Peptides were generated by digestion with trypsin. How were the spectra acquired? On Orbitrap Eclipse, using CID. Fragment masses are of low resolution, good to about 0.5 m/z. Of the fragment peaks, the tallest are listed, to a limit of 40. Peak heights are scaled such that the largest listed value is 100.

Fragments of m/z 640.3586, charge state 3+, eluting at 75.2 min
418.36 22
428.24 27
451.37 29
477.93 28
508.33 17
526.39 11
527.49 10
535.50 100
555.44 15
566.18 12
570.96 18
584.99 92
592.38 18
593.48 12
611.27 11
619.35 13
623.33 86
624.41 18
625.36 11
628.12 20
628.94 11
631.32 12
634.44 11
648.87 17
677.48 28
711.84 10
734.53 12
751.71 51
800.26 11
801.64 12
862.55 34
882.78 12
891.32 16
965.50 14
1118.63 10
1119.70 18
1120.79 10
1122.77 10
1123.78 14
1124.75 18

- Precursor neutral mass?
  (m/z − 1.00728) × 3 = 1918.054 Da.

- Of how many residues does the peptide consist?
  Number of residues: 11.

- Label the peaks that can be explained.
  b_6²⁺ = 535.50; b_7²⁺ = 584.99; y_3 = 623.33; y_4 = 751.71; y_1 = 451.37; b_9²⁺ = 677.48; b_5²⁺ = 477.93; b_4²⁺ = 428.24; y_3 M+1 = 624.41; b_8²⁺ = 648.87; b_2 = 555.44; y_6 = 965.50; b_6-H2O²⁺ = 526.39; prec-H2O³⁺ = 634.44

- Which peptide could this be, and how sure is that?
  1. (tmtpro)-HLWNVDVQGS(fo)K(tmtpro) | highly likely

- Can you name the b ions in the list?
  b2, b4, b5, b6, b7, b8 and b9.

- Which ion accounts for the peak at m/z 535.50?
  The peak at m/z 535.50 comes from b_6²⁺, that is, the first 6 residues (HLWNVD), charge 2+.

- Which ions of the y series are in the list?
  y1, y3, y4 and y6.

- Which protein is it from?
  Argininosuccinate lyase (Asl, Q91YI0), residues 33 to 43.